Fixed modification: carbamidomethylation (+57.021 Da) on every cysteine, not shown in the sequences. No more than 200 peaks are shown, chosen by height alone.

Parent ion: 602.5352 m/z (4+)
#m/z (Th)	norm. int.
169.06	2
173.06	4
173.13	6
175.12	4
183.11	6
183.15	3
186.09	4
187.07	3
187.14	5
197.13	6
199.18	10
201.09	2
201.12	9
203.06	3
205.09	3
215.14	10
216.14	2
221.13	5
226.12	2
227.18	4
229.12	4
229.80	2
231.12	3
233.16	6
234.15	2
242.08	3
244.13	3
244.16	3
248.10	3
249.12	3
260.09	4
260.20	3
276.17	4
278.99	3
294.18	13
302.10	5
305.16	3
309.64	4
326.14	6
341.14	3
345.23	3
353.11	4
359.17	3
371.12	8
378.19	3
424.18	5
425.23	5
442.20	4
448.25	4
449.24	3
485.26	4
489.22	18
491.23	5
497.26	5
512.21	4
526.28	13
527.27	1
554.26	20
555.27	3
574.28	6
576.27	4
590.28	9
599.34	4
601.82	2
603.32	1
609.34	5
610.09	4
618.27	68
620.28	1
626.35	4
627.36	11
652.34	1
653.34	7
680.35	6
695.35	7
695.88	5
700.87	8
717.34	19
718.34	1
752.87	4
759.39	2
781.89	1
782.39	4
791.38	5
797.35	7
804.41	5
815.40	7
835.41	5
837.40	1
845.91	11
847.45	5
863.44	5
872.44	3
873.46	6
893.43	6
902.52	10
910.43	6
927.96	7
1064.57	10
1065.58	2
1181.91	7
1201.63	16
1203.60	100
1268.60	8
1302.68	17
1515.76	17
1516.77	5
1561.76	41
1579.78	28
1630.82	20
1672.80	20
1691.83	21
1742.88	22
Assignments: y2 +FK (294.18); y5 +GYI (627.36); y7 +FK (902.52); y10 +GDE (1203.60); y11 +V (1302.68); y12^2 +S (695.35); y13^2 +D (752.87); y14 +G (1561.76); y15^2 +E (845.91); b4 (489.22); b5 +E (618.27); b5^2 (309.64); b6 +V (717.34); b6^2 (359.17); y2-18 (276.17); y15-18 (1672.80); b4-64 (425.23); b6-64 (653.34); b7-64 (782.39); a5 (590.28); int(SVG-18) (226.12); int(GDS-18) (242.08); int(SVG) (244.13); int(GDS) (260.09); int(EGD) (302.10); b6+i (718.34)
Best candidate: RM(ox)GQEVEGDSVGDEFKGYIFK
Estimated confidence: very strong
Matched intensity: 44% | Organism: Candida albicans

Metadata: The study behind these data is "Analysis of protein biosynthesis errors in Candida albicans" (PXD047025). The specimen is from Candida albicans. The study develops mass spectrometry and bioinformatics pipelines to detect low-level amino acid misincorporation across the Candida albicans proteome. It compares a wild-type strain with an engineered strain that misincorporates leucine at high levels at CUG codons. Each lysate was split into 8 gel fractions, and the fractions were reinjected using exclusion lists. Conditions of this sample: strain: T0; genotype: wild type; material: cells; medium: YPD; time: exponential phase (OD 1.0-1.5). The protease used was trypsin. Instrument used: Q Exactive.